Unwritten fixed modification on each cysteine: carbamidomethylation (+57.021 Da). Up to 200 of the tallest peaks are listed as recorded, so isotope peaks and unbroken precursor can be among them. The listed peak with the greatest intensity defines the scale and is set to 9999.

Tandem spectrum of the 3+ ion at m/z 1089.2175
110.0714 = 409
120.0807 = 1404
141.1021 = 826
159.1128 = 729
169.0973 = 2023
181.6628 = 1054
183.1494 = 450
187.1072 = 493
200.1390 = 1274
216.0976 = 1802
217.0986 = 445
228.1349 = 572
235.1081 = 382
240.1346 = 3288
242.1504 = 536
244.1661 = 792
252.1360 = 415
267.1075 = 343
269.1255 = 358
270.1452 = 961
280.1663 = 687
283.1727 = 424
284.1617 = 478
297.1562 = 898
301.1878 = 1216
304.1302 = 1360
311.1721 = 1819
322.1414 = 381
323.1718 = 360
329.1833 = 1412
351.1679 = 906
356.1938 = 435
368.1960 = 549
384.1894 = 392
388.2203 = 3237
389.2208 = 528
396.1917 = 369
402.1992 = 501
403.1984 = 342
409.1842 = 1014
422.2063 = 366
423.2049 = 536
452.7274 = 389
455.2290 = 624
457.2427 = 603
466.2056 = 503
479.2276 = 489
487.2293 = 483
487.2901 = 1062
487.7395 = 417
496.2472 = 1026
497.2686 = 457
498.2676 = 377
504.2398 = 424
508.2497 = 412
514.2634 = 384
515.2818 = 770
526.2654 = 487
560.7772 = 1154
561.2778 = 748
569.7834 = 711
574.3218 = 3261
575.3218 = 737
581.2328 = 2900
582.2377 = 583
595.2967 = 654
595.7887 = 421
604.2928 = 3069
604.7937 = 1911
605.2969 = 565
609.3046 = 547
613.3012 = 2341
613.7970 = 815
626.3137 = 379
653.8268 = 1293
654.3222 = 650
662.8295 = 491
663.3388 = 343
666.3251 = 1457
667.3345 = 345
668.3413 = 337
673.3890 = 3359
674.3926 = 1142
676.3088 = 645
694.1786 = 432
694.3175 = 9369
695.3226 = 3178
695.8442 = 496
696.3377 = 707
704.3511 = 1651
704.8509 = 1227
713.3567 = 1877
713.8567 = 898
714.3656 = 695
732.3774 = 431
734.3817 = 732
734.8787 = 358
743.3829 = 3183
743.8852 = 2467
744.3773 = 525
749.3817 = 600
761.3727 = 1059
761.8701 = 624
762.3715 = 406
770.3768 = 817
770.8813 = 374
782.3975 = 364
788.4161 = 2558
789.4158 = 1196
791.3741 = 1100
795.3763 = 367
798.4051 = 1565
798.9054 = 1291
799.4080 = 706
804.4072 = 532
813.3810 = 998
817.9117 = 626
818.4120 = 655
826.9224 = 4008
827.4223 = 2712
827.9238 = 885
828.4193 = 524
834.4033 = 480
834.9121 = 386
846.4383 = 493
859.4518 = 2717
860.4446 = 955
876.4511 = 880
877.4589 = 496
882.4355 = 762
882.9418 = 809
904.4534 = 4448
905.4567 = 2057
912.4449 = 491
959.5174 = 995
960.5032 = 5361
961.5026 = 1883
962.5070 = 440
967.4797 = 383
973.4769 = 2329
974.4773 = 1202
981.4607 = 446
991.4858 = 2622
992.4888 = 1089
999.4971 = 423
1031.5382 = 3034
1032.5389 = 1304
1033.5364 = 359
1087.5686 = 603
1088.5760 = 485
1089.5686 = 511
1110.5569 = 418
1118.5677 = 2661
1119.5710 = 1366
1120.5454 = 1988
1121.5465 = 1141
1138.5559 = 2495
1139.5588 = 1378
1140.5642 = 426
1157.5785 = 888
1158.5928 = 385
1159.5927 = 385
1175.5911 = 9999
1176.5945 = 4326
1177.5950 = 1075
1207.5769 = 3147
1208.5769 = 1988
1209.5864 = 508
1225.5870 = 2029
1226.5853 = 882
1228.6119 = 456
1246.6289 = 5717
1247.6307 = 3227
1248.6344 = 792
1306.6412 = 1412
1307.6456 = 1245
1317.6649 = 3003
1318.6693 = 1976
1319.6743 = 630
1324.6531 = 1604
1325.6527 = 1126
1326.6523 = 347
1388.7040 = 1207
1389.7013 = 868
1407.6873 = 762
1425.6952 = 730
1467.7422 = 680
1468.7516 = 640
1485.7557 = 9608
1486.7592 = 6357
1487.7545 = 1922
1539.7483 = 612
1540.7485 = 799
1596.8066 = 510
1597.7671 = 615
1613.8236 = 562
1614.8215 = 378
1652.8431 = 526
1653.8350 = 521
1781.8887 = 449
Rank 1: AAEHGDLPLSFSVTNIQPAAAGSATADVSVSGPK
Reliability: very high, 99%
Lower-ranked matches: none close
Modified residues: none
Molecular formula: C141H225N39O50
Calculated mass: 3264.6262 Da
Mass error: +1.4 ppm
Backbone bonds with an ion: 29 of 33
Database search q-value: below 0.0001
Source protein: Low molecular weight antigen MTB12 (mtb12, P9WIN7)
Residues: 102-135
Organism: Mycobacterium tuberculosis
Residues the ladder does not order: A1-H4, P33-K34
What each peak is:
110.07 imm H
120.08 imm F
141.10 int PA-CO
159.11 int SV-CO
169.10 int PA
187.11 int SV
200.14 int NI-CO
216.10 int TN
217.10 int SF-H2O
228.13 int NI
235.11 int SF
240.13 int PAA
242.15 int IQ
244.17 y2
267.11 int EH
284.16 y3-NH3
297.16 int QPA
301.19 y3
304.13 int SFS-H2O
311.17 int PAAA
322.14 int SFS
329.18 int TNI
356.19 int NIQ
368.20 int QPAA
388.22 y4
389.22 y4 isotope
396.19 b8++
402.20 int SVTN
409.18 b4
452.73 b9++
455.23 int PAAAGS
457.24 int TNIQ
466.21 b5
487.29 y5
496.25 b10++
560.78 b11-H2O++
561.28 b11-H2O++ isotope
569.78 b11++
574.32 y6
575.32 y6 isotope
581.23 b6
582.24 b6 isotope
604.29 b12-H2O++
604.79 b12-H2O++ isotope
605.30 b12-H2O++ 2nd isotope
613.30 b12++
613.80 b12++ isotope
653.83 b13-H2O++
662.83 b13++
666.33 a7
667.33 a7 isotope
673.39 y7
674.39 y7 isotope
676.31 b7-H2O
694.32 b7
695.32 b7 isotope
704.35 b14-H2O++
704.85 b14-H2O++ isotope
713.36 b14++
713.86 b14++ isotope
734.38 y17-H2O++
734.88 y17-H2O++ isotope
743.38 y17++
743.89 y17++ isotope
761.37 b15-H2O++
761.87 b15-H2O++ isotope
762.37 b15-H2O++ 2nd isotope
770.38 b15++
770.88 b15++ isotope
788.42 y8
789.42 y8 isotope
791.37 b8
798.41 y18-H2O++
798.91 y18-H2O++ isotope
799.41 y18-H2O++ 2nd isotope
817.91 b16-H2O++
818.41 b16-H2O++ isotope
826.92 b16++
827.42 b16++ isotope
827.92 b16++ 2nd isotope
828.42 b16++ 3rd isotope
859.45 y9
882.44 b17-NH3++
882.94 b17-NH3++ isotope
904.45 b9
905.46 b9 isotope
960.50 y10
961.50 y10 isotope
962.51 y10 2nd isotope
973.48 b10-H2O
974.48 b10-H2O isotope
991.49 b10
992.49 b10 isotope
1031.54 y11
1032.54 y11 isotope
1033.54 y11 2nd isotope
1110.56 a11
1118.57 y12
1119.57 y12 isotope
1120.55 b11-H2O
1121.55 b11-H2O isotope
1138.56 b11
1139.56 b11 isotope
1140.56 b11 2nd isotope
1157.58 y13-H2O
1175.59 y13
1176.59 y13 isotope
1177.60 y13 2nd isotope
1207.58 b12-H2O
1208.58 b12-H2O isotope
1209.59 b12-H2O 2nd isotope
1225.59 b12
1226.59 b12 isotope
1228.61 y14-H2O
1246.63 y14
1247.63 y14 isotope
1248.63 y14 2nd isotope
1306.64 b13-H2O
1307.65 b13-H2O isotope
1317.66 y15
1318.67 y15 isotope
1319.67 y15 2nd isotope
1324.65 b13
1325.65 b13 isotope
1326.65 b13 2nd isotope
1388.70 y16
1389.70 y16 isotope
1407.69 b14-H2O
1425.70 b14
1467.74 y17-H2O
1468.75 y17-H2O isotope
1485.76 y17
1486.76 y17 isotope
1487.75 y17 2nd isotope
1539.75 b15
1540.75 b15 isotope
1613.82 y18
1614.82 y18 isotope
1652.84 b16
1653.84 b16 isotope

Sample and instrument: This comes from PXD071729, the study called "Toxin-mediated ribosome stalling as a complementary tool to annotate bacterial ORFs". organism=Mycobacterium tuberculosis H37Rv. The enzyme used for digestion was trypsin. Data acquired on Orbitrap Eclipse.